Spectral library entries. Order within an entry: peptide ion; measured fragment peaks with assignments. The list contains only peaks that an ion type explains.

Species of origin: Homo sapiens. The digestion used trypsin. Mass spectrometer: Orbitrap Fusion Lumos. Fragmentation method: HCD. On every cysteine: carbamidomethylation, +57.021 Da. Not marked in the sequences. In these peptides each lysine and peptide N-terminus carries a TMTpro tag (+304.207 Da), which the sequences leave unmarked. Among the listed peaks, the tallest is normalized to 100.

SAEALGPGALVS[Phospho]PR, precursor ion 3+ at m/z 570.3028
155.081	20	internal GP
175.119	13	y1+
212.103	13	internal GPG
226.119	17	internal PGA
255.145	9	y2-NH3+
272.172	46	y2+
283.140	5	internal GPGA
305.215	19	intact tag
339.203	5	internal ALGP
341.193	5	y3-H3PO4+
389.732	10	y8-H3PO4++
392.247	11	b1+
438.720	5	y8++
439.170	3	y3+
440.262	28	y4-H3PO4+
463.284	18	b2+
553.346	24	y5-H3PO4+
564.331	8	a3+
592.326	73	b3+
624.383	21	y6-H3PO4+
635.368	14	a4+
645.353	6	b4-H2O+
651.323	6	y5+
663.363	100	b4+
681.404	55	y7-H3PO4+
722.360	3	y6+
748.452	6	a5+
776.447	19	b5+
778.457	41	y8-H3PO4+
779.381	13	y7+
833.468	24	b6+
835.478	30	y9-H3PO4+
876.434	3	y8+
Estimated confidence: confident

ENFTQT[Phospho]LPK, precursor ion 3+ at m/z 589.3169
120.081	37	immonium F
274.690	37	y2++
305.215	42	intact tag
406.262	3	a1+
434.257	15	b1+
451.320	60	y1+
548.300	40	b2+
548.373	100	y2+
661.458	4	y3+
667.374	16	a3+
695.369	45	b3+
744.494	4	y4-H3PO4+
768.423	5	a4+
778.406	11	b4-H2O+
796.416	27	b4+
1007.512	32	b6-H3PO4+
Estimated confidence: confident